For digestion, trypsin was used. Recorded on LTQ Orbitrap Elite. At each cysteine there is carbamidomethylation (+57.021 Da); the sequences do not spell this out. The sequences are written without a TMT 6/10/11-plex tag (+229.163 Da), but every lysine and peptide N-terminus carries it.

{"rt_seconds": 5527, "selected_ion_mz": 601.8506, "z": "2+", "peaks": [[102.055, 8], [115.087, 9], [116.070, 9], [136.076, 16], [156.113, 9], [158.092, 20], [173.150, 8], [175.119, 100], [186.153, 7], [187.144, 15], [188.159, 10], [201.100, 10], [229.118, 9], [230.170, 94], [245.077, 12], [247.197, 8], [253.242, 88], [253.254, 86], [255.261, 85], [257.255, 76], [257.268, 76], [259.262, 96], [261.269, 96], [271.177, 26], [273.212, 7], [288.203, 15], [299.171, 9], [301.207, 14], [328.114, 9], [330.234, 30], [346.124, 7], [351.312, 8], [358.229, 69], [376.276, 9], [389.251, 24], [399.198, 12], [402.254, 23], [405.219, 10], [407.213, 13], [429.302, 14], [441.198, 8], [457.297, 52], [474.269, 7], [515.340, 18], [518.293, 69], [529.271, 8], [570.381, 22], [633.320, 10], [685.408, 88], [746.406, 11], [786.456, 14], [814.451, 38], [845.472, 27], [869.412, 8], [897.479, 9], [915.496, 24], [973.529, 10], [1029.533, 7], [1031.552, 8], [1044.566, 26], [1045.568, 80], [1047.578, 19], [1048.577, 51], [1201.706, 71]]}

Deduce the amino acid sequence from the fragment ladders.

The precursor, m/z 601.8506 with charge state 2+, has neutral mass 1201.687 Da.

Starting from water plus a proton (19.018), the y series reads from the C-terminus:
y1 175.119: +156.101 = R
y2 288.203: +113.084 = L/I
y3 389.251: +101.048 = T
y4 518.293: +129.042 = E
y5 633.320: +115.027 = D
y6 746.406: +113.086 = L/I
y7 845.472: +99.066 = V
Step from the final y ion to the whole peptide (MH+): 357.22 = Q with the terminal +229.16

b ladder, starting at 1.007 for a proton, read from the N-terminus:
b1 358.229: +357.222 = Q with the terminal +229.16
b2 457.297: +99.068 = V
b3 570.381: +113.084 = L/I
b4 685.408: +115.027 = D
b5 814.451: +129.043 = E
b6 915.496: +101.045 = T
Gap between the last b ion and the whole peptide (MH+, less water): 269.19 = a gap that may be L/I + R (this step gives no order)

The matching sequence is QVIDETLR, which has a calculated mass of 1201.687 Da. Note that the steps do not separate L from I.

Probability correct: 0.99
Peak identities: 102.06 [E immonium]; 158.09 [y1-NH3]; 175.12 [y1]; 230.17 [intact tag]; 271.18 [y2-NH3]; 288.20 [y2]; 328.11 [int(DET-H2O)]; 330.23 [a1]; 346.12 [int(DET)]; 358.23 [b1]; 389.25 [y3]; 429.30 [a2]; 457.30 [b2]; 518.29 [y4]; 570.38 [b3]; 633.32 [y5]; 685.41 [b4]; 746.41 [y6]; 786.46 [a5]; 814.45 [b5]; 845.47 [y7]; 897.48 [b6-H2O]; 915.50 [b6]